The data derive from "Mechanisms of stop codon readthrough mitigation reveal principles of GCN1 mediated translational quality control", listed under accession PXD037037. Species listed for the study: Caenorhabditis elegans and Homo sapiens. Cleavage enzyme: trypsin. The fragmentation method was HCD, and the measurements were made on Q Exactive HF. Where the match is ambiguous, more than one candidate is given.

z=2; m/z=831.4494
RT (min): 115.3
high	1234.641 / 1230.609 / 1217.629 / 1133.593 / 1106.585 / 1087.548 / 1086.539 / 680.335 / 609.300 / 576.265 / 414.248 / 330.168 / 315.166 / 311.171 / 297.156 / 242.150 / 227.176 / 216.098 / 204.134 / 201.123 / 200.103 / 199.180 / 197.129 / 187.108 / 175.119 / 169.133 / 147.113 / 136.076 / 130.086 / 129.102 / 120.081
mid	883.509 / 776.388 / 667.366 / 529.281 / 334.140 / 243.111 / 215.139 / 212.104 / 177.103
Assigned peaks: 187.108 is b2; 297.156 is b3-H2O; 315.166 is b3; 609.300 is y6; 680.335 is y7; 1106.585 is y11; 1234.641 is y12
Proposed peptide: VSQIQAEIIAHGPVEA, 0.90
Mods: none; Elemental formula: C73H120N20O24; Calculated monoisotopic mass: 1660.8784 Da; Precursor mass error: +3.5 ppm; Bonds covered: 6 of 15; Protein match: Cathepsin B-like cysteine proteinase 4 (cpr-4, P43508); Residues: 239-254; Organism: Caenorhabditis elegans; Neutral mass: 1660.884 Da; Peptide ends: one end was not made by the enzyme; Order not shown by the fragments: V1-S2, A6-I9, H11-A16